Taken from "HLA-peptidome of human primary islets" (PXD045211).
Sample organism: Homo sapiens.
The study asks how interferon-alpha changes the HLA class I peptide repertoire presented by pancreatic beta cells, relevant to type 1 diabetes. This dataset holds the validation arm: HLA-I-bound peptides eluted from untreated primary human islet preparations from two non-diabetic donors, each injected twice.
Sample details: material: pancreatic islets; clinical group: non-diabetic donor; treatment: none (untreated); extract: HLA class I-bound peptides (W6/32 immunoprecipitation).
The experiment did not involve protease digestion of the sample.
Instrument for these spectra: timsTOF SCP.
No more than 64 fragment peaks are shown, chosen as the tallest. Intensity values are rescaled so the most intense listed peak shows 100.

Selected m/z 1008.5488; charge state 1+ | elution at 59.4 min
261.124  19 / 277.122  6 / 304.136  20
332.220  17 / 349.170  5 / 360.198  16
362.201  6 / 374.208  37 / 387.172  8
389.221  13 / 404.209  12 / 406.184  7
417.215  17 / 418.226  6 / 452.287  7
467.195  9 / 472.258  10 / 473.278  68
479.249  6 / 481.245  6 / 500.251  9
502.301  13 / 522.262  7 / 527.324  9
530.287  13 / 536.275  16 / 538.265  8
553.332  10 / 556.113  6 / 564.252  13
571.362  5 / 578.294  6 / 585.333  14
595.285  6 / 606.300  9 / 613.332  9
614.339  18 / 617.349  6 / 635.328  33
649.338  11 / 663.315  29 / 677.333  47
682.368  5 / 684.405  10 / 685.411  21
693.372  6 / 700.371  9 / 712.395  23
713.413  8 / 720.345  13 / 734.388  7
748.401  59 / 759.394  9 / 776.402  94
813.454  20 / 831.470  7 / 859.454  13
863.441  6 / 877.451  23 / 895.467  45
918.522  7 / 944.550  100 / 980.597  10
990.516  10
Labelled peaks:
304.136	int(VGM(ox))
332.220	y3
360.198	int(PYV)
374.208	b3
417.215	int(PYVG)
418.226	int(PYVG)+i
467.195	int(YVGM(ox))
473.278	b4
479.249	y4
502.301	a5
530.287	b5
536.275	y5
564.252	int(PYVGM(ox))
613.332	b6-CH4SO
649.338	a6
663.315	int(PYVGM(ox)V)
677.333	b6
712.395	b7-CH4SO
748.401	a7
776.402	b7
813.454	b8-CH4SO
831.470	y8-CH4SO
859.454	b8-H2O
877.451	b8
895.467	y8
944.550	prec-CH4SO
990.516	prec-H2O
Top candidate: LPYVGM(ox)VTI [99%]
Mods: oxidation on M6
Calculated mass: 1007.5362 Da
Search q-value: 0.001
Taxon: Homo sapiens
Precursor neutral mass: 1007.542 Da